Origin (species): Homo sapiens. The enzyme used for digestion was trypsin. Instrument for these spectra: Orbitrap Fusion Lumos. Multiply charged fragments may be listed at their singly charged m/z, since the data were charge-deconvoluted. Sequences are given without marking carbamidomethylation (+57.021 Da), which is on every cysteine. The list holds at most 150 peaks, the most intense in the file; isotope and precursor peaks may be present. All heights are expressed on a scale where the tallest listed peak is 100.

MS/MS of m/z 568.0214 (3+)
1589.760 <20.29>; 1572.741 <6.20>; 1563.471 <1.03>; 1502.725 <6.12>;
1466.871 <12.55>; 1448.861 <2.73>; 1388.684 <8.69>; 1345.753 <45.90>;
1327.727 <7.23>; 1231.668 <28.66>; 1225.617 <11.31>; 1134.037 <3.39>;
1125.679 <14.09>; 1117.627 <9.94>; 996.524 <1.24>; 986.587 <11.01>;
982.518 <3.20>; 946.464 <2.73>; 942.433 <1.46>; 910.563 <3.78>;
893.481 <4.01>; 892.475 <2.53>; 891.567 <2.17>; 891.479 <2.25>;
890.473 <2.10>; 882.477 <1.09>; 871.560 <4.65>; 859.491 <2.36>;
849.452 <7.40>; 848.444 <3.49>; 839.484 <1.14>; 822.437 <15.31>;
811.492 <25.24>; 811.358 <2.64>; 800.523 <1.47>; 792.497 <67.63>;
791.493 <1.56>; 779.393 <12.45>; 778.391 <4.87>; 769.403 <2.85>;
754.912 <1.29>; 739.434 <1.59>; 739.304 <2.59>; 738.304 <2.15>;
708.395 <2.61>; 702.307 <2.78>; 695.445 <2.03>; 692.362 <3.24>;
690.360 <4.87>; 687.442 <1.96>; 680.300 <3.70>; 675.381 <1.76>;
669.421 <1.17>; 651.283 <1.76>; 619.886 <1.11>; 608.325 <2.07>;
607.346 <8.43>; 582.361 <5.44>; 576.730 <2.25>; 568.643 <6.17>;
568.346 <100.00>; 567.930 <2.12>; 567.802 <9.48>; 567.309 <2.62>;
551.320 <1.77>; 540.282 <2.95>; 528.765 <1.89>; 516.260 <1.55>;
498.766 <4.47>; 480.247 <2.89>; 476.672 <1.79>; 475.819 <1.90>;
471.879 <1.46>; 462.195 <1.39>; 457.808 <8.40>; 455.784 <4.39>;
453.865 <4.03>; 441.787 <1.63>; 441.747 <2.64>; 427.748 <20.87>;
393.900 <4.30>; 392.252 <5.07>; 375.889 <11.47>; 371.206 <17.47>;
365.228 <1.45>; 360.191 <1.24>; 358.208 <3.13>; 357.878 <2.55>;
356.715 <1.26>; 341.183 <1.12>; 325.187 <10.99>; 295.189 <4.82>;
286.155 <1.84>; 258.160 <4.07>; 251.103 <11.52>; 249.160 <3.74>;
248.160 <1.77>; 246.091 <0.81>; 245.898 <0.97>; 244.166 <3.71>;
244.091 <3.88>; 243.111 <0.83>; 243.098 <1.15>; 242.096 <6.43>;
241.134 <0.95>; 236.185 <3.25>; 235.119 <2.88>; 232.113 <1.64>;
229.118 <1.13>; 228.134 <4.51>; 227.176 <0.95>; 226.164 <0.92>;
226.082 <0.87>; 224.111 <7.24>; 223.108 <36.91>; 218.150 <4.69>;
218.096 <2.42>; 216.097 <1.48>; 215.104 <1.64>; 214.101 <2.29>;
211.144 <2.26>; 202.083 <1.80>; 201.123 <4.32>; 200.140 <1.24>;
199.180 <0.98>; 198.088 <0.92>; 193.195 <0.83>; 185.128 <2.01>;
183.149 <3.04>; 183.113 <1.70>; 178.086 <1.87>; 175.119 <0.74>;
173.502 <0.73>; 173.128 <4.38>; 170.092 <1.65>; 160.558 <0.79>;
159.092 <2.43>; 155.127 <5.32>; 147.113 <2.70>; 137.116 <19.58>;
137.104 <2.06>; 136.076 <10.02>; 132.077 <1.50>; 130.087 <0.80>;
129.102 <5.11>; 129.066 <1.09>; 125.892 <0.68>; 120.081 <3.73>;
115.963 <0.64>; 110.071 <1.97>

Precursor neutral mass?
(m/z − 1.00728) × 3 = 1701.042 Da.

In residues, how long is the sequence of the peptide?
15 residues long.

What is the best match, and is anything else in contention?
VK[Label:13C(6)15N(2)]EVLPHVPLGVIQR[Label:13C(6)15N(4)]
Confidence in the match: 99%

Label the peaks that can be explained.
immonium H = 110.071 | y1 = 185.128 | b2 = 236.185 | b3 = 365.228 | b8^2 = 455.784 | y5 = 582.361 | y11^2 = 619.886 | y12^2 = 669.421 | y6 = 695.445 | y7 = 792.497 | b7 = 811.492 | y8 = 891.567 | b8 = 910.563 | y10 = 1125.679 | y13-18 = 1448.861 | y13 = 1466.871

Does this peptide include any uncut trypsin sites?
No, none.

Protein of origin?
Lipid droplet-regulating VLDL assembly factor AUP1 (AUP1, Q9Y679), residues 304 to 318.

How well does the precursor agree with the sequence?
The calculated m/z comes out at 568.0213, for an error of +0.2 ppm.

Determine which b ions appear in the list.
b2, b3, b7 and b8.